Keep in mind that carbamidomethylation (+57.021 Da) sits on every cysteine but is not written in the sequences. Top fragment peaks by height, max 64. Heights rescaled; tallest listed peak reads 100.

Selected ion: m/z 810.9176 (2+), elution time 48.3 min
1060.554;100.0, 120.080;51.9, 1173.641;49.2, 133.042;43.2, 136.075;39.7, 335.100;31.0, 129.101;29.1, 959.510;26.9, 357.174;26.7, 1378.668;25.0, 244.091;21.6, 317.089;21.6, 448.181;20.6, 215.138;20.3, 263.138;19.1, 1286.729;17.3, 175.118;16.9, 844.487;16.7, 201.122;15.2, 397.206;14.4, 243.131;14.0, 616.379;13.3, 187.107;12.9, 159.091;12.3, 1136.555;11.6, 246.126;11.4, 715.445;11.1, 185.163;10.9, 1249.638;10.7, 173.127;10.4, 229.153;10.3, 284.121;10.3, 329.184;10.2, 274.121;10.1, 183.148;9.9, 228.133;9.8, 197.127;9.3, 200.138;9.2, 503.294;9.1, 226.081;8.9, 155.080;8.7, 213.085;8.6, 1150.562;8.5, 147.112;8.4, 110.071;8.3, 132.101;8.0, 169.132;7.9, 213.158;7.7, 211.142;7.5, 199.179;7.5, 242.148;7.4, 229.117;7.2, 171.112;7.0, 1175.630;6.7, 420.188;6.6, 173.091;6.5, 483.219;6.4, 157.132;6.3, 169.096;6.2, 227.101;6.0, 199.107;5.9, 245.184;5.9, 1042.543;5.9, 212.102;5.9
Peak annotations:
ion	m/z
y1 +R	175.118
y4 +NTL	503.294
y5 +I	616.379
y6 +V	715.445
y7 +E	844.487
y8 +D	959.510
y9 +T	1060.554
y10 +I	1173.641
y11 +L	1286.729
b3 +SSC	335.100
b4 +L	448.181
y9-18	1042.543
b3-18	317.089
a4	420.188
C(cam) immonium	133.042
Assignment: SSCLITDEVINTLR, probability 99%
Calculated mass: 1619.8189 Da
Mass error: +1.1 ppm
Bond coverage: 9 of 13
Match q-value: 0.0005
Residues the ladder does not order: S1-C3, N11-L13

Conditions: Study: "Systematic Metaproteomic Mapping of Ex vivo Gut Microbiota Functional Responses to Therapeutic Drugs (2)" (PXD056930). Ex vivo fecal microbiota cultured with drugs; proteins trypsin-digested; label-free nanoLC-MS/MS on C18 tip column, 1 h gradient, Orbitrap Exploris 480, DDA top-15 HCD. The sample: organism: human gut metagenome; material: feces (ex vivo cultured gut microbiota). Protease used: trypsin. How were the spectra acquired? On Orbitrap Exploris 480, using HCD.